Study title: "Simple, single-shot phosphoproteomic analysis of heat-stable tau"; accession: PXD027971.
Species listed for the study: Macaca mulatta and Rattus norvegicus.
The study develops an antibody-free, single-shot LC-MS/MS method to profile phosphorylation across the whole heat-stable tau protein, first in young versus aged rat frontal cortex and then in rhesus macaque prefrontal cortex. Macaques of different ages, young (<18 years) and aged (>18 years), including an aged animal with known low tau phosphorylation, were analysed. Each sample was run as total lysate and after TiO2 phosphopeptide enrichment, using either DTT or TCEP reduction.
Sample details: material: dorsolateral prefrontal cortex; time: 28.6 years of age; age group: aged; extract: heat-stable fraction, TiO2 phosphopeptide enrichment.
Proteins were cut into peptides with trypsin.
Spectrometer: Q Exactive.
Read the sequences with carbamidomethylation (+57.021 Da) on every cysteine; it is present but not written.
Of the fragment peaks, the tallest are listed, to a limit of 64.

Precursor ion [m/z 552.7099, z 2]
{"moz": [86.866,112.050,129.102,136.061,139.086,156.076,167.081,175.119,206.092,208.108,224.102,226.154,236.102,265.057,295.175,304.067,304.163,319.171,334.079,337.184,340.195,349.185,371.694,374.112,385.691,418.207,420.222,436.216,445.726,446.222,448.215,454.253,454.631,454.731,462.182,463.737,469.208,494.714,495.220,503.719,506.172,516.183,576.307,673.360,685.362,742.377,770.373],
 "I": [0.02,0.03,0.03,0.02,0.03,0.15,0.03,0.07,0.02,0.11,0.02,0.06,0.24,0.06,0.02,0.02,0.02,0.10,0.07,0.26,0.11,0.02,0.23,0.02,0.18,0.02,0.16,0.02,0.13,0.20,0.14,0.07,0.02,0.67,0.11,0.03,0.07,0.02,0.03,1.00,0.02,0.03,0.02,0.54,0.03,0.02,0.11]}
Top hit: S[Phospho]PS[Phospho]PKESGR
Match confidence: 99%
PTMs: phosphorylation on S1 and phosphorylation on S3
Calculated mass: 1103.4050 Da
Precursor error: +0.3 ppm
Intensity explained: 52%
Cleavages seen: 7 of 8
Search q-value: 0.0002
Residues the ladder does not order: S7-G8
Annotation: [(175.12, "y1 +R"), (319.17, "y3 +SG"), (448.22, "y4 +E"), (576.31, "y5 +K"), (673.36, "y6 +P"), (337.18, "y6^2+"), (469.21, "y8^2+ +PS[Phospho]"), (265.06, "b2 +S[Phospho]P"), (742.38, "y7-H3PO4"), (371.69, "y7-H3PO4^2+"), (420.22, "y8-H3PO4^2+"), (167.08, "b2-H3PO4"), (334.08, "b3-H3PO4"), (503.72, "prec-H3PO4^2+"), (226.15, "internal PK")]